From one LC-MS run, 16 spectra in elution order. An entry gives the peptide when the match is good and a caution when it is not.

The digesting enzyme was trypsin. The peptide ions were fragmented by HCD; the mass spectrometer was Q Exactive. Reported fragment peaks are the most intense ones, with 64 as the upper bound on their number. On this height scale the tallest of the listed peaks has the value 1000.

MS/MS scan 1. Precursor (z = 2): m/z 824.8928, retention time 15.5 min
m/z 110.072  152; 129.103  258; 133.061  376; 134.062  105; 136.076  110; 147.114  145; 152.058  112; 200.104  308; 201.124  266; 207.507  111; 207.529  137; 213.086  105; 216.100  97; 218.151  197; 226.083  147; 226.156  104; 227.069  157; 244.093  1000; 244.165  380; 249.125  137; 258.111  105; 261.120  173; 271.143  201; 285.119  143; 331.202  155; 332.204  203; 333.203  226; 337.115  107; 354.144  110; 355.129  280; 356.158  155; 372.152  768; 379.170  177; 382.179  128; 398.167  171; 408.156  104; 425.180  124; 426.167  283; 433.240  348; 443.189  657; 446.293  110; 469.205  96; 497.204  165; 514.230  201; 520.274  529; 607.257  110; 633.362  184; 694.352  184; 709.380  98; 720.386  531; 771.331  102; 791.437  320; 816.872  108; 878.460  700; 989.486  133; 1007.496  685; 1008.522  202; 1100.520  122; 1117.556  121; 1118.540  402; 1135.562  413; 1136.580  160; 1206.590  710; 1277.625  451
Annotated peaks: y1-18 129.103 | y1 147.114 | int. QA 200.104 | y2-17 201.124 | a2 216.100 | y2 218.151 | b2-18 226.083 | b2-17 227.069 | b2 244.093 | int. QE 258.111 | int. QAA 271.143 | b3-18 354.144 | b3-17 355.129 | b3 372.152 | b4-18 425.180 | b4-17 426.167 | y4 433.240 | b4 443.189 | b5-17 497.204 | b5 514.230 | y5 520.274 | y6 633.362 | y14-18(2+) 694.352 | y7 720.386 | b7 771.331 | y8 791.437 | y9 878.460 | y10-18 989.486 | y10 1007.496 | y11-18 1117.556 | y11-17 1118.540 | y11 1135.562 | y12 1206.590 | y13 1277.625
Call: DQQAAQESASLSSQAK
Confidence: secure
Mods: none
Explained intensity: 71%
Measured neutral mass: 1647.771 Da
Residues the ladder does not order: D1-Q2, S13-Q14

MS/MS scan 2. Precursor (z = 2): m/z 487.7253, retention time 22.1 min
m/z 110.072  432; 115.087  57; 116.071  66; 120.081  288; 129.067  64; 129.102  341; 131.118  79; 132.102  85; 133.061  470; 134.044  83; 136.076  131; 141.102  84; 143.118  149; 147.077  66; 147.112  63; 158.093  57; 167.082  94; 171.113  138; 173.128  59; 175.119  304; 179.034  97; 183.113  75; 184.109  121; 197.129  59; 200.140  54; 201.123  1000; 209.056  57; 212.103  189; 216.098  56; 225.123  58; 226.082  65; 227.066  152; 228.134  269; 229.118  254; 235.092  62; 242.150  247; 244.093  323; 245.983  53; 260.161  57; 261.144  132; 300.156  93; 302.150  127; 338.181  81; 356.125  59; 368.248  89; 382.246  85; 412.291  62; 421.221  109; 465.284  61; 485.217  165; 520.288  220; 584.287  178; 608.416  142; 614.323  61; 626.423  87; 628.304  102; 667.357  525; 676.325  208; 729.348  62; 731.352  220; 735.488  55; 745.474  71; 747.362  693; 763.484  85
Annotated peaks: F immonium 120.081 | Y immonium 136.076 | y1-17 158.093 | y1 175.119 | a2 216.098 | b2-18 226.082 | b2-17 227.066 | b2 244.093 | y2 338.181 | y3-64 421.221 | y3 485.217 | y4-64 520.288 | y4 584.287 | y5-64 667.357 | y5 731.352
Call: DQFVM(+15.99)YR
Confidence: secure
Mods: oxidation on M5
Explained intensity: 28%
Organism: Verticillium dahliae
Measured neutral mass: 973.436 Da
Residues the ladder does not order: D1-Q2

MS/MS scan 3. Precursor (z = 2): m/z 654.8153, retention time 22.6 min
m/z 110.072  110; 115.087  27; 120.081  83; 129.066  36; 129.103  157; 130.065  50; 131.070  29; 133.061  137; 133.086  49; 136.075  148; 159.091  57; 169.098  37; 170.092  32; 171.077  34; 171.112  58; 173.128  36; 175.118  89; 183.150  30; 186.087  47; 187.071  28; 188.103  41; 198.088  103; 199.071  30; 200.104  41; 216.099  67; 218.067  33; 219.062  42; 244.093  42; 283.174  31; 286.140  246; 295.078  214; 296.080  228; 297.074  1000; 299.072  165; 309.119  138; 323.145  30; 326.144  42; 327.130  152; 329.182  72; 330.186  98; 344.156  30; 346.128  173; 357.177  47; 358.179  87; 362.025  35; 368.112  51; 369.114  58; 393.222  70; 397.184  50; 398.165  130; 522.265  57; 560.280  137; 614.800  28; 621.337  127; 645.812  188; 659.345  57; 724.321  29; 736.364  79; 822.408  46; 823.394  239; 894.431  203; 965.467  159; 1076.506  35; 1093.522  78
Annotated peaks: F immonium 120.081 | y1 175.118 | a2 188.103 | b2-18 198.088 | b2-17 199.071 | b2 216.099 | b3-18 326.144 | b3-17 327.130 | b3 344.156 | y3 393.222 | b4-18 397.184 | b4-17 398.165 | y4 522.265 | y5 621.337 | precursor-18(2+) 645.812 | y6 736.364 | y7 823.394 | y8 894.431 | y9 965.467 | y10-17 1076.506 | y10 1093.522
Call: QSQAASDVEAFR
Confidence: secure
Mods: none
Explained intensity: 33%
Organism: Verticillium dahliae
Measured neutral mass: 1307.616 Da
Residues the ladder does not order: Q1-S2, A10-F11

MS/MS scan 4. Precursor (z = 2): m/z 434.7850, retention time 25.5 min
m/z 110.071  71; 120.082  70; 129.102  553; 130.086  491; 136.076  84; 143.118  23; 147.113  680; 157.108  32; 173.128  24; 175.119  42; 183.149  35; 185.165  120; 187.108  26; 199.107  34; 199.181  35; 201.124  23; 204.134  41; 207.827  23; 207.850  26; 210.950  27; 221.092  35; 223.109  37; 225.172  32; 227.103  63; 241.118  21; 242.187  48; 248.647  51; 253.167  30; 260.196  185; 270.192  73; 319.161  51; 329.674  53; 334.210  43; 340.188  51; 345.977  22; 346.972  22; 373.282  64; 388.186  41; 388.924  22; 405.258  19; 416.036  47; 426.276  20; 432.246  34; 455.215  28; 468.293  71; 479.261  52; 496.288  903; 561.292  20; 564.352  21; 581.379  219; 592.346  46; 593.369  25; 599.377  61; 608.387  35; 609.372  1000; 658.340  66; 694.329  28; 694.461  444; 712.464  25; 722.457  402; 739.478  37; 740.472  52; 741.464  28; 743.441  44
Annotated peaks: y1-18 129.102 | y1-17 130.086 | y1 147.113 | int. PE-28 199.107 | int. PE 227.103 | y2-18 242.187 | b4(2+) 248.647 | b2-17 253.167 | y2 260.196 | b2 270.192 | int. LPE 340.188 | y3 373.282 | precursor-17(2+) 426.276 | a4 468.293 | b4-17 479.261 | b4 496.288 | a5 581.379 | b5-17 592.346 | y5 599.377 | b5 609.372 | a6 694.461 | y6 712.464 | b6 722.457
Call: RLPELLK
Confidence: secure
Mods: none
Explained intensity: 78%
Measured neutral mass: 867.555 Da
Residues the ladder does not order: P3-E4

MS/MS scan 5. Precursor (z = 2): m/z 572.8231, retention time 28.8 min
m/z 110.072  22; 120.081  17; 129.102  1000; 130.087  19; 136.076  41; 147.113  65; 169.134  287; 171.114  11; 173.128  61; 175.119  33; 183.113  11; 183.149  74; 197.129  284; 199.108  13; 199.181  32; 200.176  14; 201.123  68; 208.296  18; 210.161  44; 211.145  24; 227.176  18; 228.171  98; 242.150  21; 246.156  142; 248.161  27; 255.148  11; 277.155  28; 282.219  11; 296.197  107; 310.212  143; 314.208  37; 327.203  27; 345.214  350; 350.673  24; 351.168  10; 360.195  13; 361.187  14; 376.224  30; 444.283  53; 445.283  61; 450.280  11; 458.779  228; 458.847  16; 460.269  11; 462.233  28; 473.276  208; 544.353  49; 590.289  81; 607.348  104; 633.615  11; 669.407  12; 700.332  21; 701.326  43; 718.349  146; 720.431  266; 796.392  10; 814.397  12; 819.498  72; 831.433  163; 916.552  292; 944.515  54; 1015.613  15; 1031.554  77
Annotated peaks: a2 173.128 | y1 175.119 | b2-18 183.113 | b2 201.123 | y2 246.156 | b3-18 296.197 | b3 314.208 | y6-18(2+) 350.673 | y6-17(2+) 351.168 | y3 361.187 | y4 462.233 | y5 590.289 | y6-18 700.332 | y6-17 701.326 | y6 718.349 | y7-17 814.397 | y7 831.433 | y8 944.515 | y9 1031.554
Call: ISILQQTDAR
Confidence: secure
Mods: none
Explained intensity: 21%
Measured neutral mass: 1143.632 Da
Residues the ladder does not order: none
Looks chimeric with: KVPVIYVPTK, 2+, precursor 572.36. Ions: y1 147.113 | b2 228.171 | y2 248.161 | y3 345.214 | y4 444.283 | y5 607.348 | y6 720.431 | y7 819.498 | y8 916.552 | y9 1015.613

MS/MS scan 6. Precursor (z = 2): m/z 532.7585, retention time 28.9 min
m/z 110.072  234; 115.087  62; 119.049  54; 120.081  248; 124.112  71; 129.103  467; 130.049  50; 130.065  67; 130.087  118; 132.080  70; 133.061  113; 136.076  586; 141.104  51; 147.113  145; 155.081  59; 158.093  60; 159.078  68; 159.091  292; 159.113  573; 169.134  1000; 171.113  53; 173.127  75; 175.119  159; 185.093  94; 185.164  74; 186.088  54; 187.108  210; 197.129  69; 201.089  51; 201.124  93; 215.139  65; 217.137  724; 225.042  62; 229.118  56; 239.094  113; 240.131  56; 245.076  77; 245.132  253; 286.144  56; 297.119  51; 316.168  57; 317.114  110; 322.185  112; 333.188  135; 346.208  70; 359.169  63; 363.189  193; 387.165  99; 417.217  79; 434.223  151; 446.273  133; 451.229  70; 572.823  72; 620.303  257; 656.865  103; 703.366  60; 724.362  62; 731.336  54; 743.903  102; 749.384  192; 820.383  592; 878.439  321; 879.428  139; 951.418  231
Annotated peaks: y1-18 129.103 | y1-17 130.087 | y1 147.113 | W immonium 159.091 | a2 217.137 | b2 245.132 | b3 316.168 | int. WAT 359.169 | y3 363.189 | int. AEW 387.165 | y4 434.223 | y5 620.303 | y6-18 731.336 | y7 820.383 | y8 951.418
Call: LMAEWATDK
Confidence: secure
Mods: none
Explained intensity: 36%
Measured neutral mass: 1063.502 Da
Residues the ladder does not order: T7-D8

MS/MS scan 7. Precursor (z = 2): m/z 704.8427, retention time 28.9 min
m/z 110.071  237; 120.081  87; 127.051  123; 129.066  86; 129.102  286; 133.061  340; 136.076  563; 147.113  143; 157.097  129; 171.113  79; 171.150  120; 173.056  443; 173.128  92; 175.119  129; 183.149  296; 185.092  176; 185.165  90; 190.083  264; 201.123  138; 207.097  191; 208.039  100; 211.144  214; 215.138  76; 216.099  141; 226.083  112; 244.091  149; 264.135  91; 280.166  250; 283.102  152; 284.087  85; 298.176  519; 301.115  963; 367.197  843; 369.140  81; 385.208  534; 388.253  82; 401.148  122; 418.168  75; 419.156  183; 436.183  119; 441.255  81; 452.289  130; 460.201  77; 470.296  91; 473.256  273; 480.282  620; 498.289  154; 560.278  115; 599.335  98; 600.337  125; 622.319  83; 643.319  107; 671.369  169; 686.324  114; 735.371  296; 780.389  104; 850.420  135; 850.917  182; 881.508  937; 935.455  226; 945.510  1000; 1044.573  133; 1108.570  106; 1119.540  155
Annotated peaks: y1-18 129.102 | Y immonium 136.076 | y1 147.113 | b2 173.056 | b3-18 283.102 | b3-17 284.087 | b3 301.115 | y4 388.253 | y9-64(2+) 441.255 | y9(2+) 473.256 | y6-64 600.337 | y7-64 671.369 | y7 735.371 | y9-64 881.508 | y9 945.510 | y10-64 1044.573 | y10 1108.570
Call: GDQYPIAM(+15.99)EGALK
Confidence: secure
Mods: oxidation on M8
Explained intensity: 40%
Measured neutral mass: 1407.671 Da
Residues the ladder does not order: G1-D2, P5-I6, A7-E9, G10-L12

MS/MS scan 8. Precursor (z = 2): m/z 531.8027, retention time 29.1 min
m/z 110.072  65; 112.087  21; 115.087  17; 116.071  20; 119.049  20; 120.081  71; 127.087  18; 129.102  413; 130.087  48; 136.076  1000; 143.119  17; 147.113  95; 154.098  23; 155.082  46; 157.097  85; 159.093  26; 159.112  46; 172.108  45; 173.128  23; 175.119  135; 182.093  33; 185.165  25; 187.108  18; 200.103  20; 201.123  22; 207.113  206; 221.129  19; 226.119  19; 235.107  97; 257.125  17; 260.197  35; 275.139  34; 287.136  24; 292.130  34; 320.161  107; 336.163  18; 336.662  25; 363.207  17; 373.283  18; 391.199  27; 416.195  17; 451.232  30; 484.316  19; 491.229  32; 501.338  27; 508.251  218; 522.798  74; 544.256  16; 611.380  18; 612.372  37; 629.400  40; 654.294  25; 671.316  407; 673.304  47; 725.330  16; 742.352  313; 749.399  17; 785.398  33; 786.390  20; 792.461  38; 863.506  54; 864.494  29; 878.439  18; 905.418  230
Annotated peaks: y1-18 129.102 | y1-17 130.087 | Y immonium 136.076 | y1 147.113 | a2 172.108 | b2-18 182.093 | b2 200.103 | y2 260.197 | y3 373.283 | b4-18 416.195 | y4-17 484.316 | int. AYQQ 491.229 | y4 501.338 | precursor-18(2+) 522.798 | b5-18 544.256 | y5-17 612.372 | y5 629.400 | b7-18 785.398 | y6 792.461 | y7 863.506
Call: QAAYQQLLK
Confidence: secure
Mods: none
Explained intensity: 43%
Measured neutral mass: 1061.591 Da
Residues the ladder does not order: Q1-A2

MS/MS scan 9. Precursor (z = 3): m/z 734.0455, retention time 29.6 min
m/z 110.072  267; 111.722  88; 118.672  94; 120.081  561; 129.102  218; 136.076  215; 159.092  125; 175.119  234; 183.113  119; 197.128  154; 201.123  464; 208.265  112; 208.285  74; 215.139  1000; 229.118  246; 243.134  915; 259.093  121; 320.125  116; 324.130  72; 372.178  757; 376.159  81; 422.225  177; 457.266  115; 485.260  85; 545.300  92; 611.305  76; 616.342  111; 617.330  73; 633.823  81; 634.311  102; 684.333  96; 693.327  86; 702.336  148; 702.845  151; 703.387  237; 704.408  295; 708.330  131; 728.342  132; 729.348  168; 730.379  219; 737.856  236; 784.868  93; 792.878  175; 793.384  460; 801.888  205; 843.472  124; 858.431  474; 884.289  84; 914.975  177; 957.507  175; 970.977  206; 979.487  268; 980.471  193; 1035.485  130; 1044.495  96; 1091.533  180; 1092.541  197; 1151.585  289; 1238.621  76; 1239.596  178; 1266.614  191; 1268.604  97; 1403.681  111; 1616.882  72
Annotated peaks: H immonium 110.072 | y1 175.119 | a2 215.139 | b2 243.134 | int. EE 259.093 | int. AHD 324.130 | b3 372.178 | a4 457.266 | b4 485.260 | y4 545.300 | y5 616.342 | y11(2+) 633.823 | y12-18(2+) 693.327 | y12(2+) 702.336 | y13-17(2+) 729.348 | y6 730.379 | y13(2+) 737.856 | b14(2+) 792.878 | y14-17(2+) 793.384 | y14(2+) 801.888 | y7 843.472 | y15(2+) 858.431 | y16(2+) 914.975 | y8 957.507 | y17-17(2+) 970.977 | y17(2+) 979.487 | y18-17(2+) 1035.485 | y10 1151.585 | y11 1266.614 | y12 1403.681
Call: LEEIIQAHDGHNLNAQLER
Confidence: secure
Mods: none
Explained intensity: 59%
Measured neutral mass: 2199.115 Da
Residues the ladder does not order: L1-E2, G10-H11, Q16-E18

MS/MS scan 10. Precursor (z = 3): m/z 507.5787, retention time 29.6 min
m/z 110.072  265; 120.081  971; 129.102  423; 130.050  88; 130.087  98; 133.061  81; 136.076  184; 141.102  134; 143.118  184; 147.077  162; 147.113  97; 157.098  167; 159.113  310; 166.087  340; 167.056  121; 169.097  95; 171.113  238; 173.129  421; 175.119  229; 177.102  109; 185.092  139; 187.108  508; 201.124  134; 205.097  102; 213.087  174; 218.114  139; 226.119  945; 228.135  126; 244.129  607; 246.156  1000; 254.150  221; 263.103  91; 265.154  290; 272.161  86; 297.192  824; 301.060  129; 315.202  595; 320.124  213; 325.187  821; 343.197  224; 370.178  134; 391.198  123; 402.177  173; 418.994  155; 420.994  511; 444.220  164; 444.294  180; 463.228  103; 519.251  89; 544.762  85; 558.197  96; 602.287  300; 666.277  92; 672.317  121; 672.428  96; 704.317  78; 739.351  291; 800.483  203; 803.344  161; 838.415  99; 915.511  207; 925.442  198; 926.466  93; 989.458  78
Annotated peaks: H immonium 110.072 | F immonium 120.081 | a2 143.118 | b2 171.113 | y1 175.119 | y2 246.156 | int. GFD 320.124 | y7-64(2+) 370.178 | y7(2+) 402.177 | y5 519.251 | y10(2+) 544.762 | y6-64 602.287 | y6 666.277 | y13-64(2+) 672.317 | y13(2+) 704.317 | y7-64 739.351 | y7 803.344 | y8-64 838.415 | y9-64 925.442 | y9 989.458
Call: LGFDVSVHM(+15.99)SADAR
Confidence: secure
Mods: oxidation on M9
Explained intensity: 31%
Measured neutral mass: 1519.714 Da
Residues the ladder does not order: F3-D4, S6-V7, S10-D12

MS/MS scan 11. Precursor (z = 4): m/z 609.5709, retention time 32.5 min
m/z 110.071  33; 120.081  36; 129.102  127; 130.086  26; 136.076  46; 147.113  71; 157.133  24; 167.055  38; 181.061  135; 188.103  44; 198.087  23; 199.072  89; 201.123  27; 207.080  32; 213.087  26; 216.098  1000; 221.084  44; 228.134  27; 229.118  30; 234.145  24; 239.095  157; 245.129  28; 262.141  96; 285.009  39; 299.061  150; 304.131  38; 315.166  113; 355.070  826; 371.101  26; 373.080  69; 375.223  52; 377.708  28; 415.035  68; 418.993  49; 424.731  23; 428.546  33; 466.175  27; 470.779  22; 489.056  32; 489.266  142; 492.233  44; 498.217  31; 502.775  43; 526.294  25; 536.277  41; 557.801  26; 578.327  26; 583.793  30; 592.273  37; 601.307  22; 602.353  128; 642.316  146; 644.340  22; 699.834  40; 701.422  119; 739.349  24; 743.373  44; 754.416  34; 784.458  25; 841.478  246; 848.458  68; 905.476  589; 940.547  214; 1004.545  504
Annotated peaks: nothing assigned
Call: none found
Measured neutral mass: 2434.254 Da
A peptide near this m/z would explain some peaks: SQVGM(+15.99)VLNLDK, 2+, precursor 610.33. Ions: y1 147.113 | b2 216.098 | y2 262.141 | b3 315.166 | y3 375.223 | y4 489.266 | y5 602.353 | y6 701.422 | y7 848.458 | y8 905.476 | y9 1004.545

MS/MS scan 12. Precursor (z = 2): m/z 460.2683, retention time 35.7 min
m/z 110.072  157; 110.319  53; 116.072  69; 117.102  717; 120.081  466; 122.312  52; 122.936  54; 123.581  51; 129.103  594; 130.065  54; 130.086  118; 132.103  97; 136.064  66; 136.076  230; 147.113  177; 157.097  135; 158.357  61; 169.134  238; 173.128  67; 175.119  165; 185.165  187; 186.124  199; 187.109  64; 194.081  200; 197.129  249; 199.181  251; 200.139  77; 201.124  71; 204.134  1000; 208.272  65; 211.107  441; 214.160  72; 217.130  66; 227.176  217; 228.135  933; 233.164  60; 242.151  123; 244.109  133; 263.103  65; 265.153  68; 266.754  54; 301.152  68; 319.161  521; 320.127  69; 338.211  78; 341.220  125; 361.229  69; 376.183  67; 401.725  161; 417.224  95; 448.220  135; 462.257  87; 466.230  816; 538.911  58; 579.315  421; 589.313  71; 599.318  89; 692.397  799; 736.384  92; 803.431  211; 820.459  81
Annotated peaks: F immonium 120.081 | y1-18 129.103 | y1-17 130.086 | y1 147.113 | y2-18 186.124 | y2-17 187.109 | int. LI-28 199.181 | a2 200.139 | y2 204.134 | b2-17 211.107 | int. LI 227.176 | b2 228.135 | int. QL 242.151 | int. FD 263.103 | y3-18 301.152 | y3 319.161 | int. FDG 320.127 | b3 341.220 | y7-18(2+) 401.725 | y4-18 448.220 | y4 466.230 | y5 579.315 | y6 692.397 | y7-17 803.431 | y7 820.459
Call: VQLIFDGK
Confidence: secure
Mods: none
Explained intensity: 66%
Organism: Verticillium dahliae
Measured neutral mass: 918.522 Da
Residues the ladder does not order: none

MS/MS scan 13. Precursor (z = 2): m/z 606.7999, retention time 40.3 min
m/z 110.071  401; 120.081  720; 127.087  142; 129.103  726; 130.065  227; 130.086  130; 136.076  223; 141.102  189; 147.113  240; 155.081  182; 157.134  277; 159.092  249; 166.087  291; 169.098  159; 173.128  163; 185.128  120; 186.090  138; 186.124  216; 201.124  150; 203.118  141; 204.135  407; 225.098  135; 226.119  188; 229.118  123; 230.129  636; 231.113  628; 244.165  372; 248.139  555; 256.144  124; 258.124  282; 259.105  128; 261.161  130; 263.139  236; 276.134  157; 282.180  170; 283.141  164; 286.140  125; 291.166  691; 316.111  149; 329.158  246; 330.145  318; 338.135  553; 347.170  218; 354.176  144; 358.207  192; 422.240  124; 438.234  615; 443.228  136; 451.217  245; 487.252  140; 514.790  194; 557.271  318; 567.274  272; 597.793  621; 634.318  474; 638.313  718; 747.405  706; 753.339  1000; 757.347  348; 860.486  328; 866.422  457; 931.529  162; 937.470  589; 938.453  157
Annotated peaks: F immonium 120.081 | y1-18 129.103 | y1-17 130.086 | y1 147.113 | int. AL-28 157.134 | int. AL 185.128 | y2-18 186.124 | int. LD-28 201.124 | y2 204.135 | int. LD 229.118 | a2 248.139 | b2-18 258.124 | b2-17 259.105 | b2 276.134 | y3 291.166 | int. DAE 316.111 | b3-18 329.158 | b3-17 330.145 | b3 347.170 | y4 438.234 | b4-17 443.228 | b5-18 557.271 | y5 567.274 | precursor-18(2+) 597.793 | y6 638.313 | y7 753.339 | b7-18 757.347 | y8 866.422 | y9 937.470
Call: QFALDAEFSGK
Confidence: secure
Mods: none
Explained intensity: 55%
Measured neutral mass: 1211.585 Da
Residues the ladder does not order: Q1-F2
Looks chimeric with: AGGPALLFENPK, 2+, precursor 607.34. Ions: y2 244.165 | b4 283.141 | b5 354.176 | y3 358.207 | y4 487.252 | y5 634.318 | y6 747.405 | y7 860.486 | y8 931.529

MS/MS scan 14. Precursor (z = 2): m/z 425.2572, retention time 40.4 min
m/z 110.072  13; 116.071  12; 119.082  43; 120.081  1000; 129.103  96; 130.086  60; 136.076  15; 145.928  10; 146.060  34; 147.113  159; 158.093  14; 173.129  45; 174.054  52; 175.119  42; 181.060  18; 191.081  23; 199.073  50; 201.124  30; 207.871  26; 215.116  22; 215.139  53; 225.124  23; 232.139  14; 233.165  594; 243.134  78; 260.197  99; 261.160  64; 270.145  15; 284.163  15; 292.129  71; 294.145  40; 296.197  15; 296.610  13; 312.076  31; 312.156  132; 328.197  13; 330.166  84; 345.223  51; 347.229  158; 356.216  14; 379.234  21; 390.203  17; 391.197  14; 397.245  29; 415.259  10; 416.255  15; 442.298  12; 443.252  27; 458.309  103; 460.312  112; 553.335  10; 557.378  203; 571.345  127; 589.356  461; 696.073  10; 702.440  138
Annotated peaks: F immonium 120.081 | y1-18 129.103 | y1-17 130.086 | y1 147.113 | int. LS-28 173.129 | int. LS 201.124 | int. IE-28 215.139 | int. IE-18 225.124 | a2 233.165 | int. IE 243.134 | y2 260.197 | b2 261.160 | int. ELS-18 312.156 | int. ELS 330.166 | y3 347.229 | int. IEL 356.216 | b3 390.203 | precursor-18(2+) 416.255 | y4-18 442.298 | int. IELS 443.252 | y4 460.312 | y5-18 571.345 | y5 589.356 | y6 702.440
Call: FIELSIK
Confidence: secure
Mods: none
Explained intensity: 77%
Measured neutral mass: 848.500 Da
Residues the ladder does not order: none

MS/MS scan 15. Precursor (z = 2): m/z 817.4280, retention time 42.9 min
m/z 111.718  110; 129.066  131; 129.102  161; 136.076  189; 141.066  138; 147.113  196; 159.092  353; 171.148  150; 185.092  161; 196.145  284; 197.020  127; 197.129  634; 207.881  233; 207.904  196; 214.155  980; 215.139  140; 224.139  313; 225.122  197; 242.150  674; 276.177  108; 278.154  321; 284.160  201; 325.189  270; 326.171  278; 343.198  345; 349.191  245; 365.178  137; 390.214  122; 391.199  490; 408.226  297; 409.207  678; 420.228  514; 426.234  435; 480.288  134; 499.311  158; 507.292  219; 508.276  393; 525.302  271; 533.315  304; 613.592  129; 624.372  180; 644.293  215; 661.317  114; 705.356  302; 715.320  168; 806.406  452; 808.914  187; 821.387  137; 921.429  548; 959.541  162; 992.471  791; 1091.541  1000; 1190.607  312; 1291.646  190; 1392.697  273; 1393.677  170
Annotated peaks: y1-18 129.102 | y1 147.113 | int. LT-18 197.129 | a2 214.155 | int. LT 215.139 | b2-18 224.139 | b2-17 225.122 | b2 242.150 | y2 278.154 | b3-18 325.189 | b3-17 326.171 | b3 343.198 | y3 349.191 | y4 420.228 | b4-18 426.234 | b5-18 525.302 | y5 533.315 | b6-18 624.372 | y7 705.356 | y8 806.406 | precursor-17(2+) 808.914 | y9 921.429 | y10 992.471 | y11 1091.541 | y12 1190.607 | y13 1291.646 | y14 1392.697
Call: QLTTVVADTGDIAAMK
Confidence: secure
Mods: none
Explained intensity: 63%
Measured neutral mass: 1632.841 Da
Residues the ladder does not order: Q1-L2, G10-D11

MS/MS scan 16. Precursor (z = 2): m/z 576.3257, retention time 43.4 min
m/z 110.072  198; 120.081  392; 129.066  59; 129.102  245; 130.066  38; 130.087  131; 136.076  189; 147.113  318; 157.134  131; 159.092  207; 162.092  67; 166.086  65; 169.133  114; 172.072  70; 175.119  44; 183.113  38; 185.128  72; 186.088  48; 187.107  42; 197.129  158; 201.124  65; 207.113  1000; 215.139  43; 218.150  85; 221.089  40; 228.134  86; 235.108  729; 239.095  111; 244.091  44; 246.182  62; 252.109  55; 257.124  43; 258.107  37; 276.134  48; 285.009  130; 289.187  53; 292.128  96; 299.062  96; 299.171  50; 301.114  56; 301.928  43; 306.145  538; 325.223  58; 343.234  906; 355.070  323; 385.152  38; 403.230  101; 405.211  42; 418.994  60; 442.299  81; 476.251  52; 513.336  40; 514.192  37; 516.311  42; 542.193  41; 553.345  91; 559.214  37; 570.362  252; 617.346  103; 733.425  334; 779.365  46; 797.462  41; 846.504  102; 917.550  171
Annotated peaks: F immonium 120.081 | int. GA 129.066 | y1-18 129.102 | y1-17 130.087 | Y immonium 136.076 | y1 147.113 | int. AL-28 157.134 | int. VP-28 169.133 | int. AL 185.128 | int. VP 197.129 | a2 207.113 | int. GAV 228.134 | b2 235.108 | y2 246.182 | int. YGA 292.128 | b3 306.145 | y3-18 325.223 | y3 343.234 | int. ALYG 405.211 | y4 442.299 | y5 513.336 | y6 570.362 | y7 733.425 | y8 846.504 | y9 917.550
Call: SFALYGAVPVK
Confidence: secure
Mods: none
Explained intensity: 69%
Measured neutral mass: 1150.637 Da
Residues the ladder does not order: S1-F2